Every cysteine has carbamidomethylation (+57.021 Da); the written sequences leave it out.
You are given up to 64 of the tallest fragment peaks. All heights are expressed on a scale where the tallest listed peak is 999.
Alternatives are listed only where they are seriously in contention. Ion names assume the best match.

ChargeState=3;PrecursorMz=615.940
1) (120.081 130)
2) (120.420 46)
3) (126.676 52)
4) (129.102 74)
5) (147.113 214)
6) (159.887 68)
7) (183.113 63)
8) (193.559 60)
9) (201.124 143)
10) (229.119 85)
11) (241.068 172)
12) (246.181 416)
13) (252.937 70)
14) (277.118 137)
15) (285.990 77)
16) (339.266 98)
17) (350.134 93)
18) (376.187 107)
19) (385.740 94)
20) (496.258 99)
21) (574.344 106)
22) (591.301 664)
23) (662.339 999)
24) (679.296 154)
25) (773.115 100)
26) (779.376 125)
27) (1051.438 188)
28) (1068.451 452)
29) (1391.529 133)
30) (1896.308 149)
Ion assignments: {"y6": 662.339, "y5": 591.301, "y10": 1068.451, "y2": 246.181, "y1": 147.113, "y10-NH3": 1051.438, "b6": 679.296, "b2": 201.124, "internal FE": 277.118, "immonium F": 120.081, "internal FEV": 376.187, "internal SDF": 350.134, "internal EV": 229.119, "y1-H2O": 129.102, "b2-H2O": 183.113}
ID: ISSDFEVGDSM(ox)ASEEVK, fairly confident
PTMs: oxidation on M11 | Chemical formula: C76H120N18O33S | Monoisotopic mass: 1844.7986 Da | Taxon: Homo sapiens

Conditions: Sample from Homo sapiens. Proteins were cut into peptides with trypsin. Fragmentation used: HCD.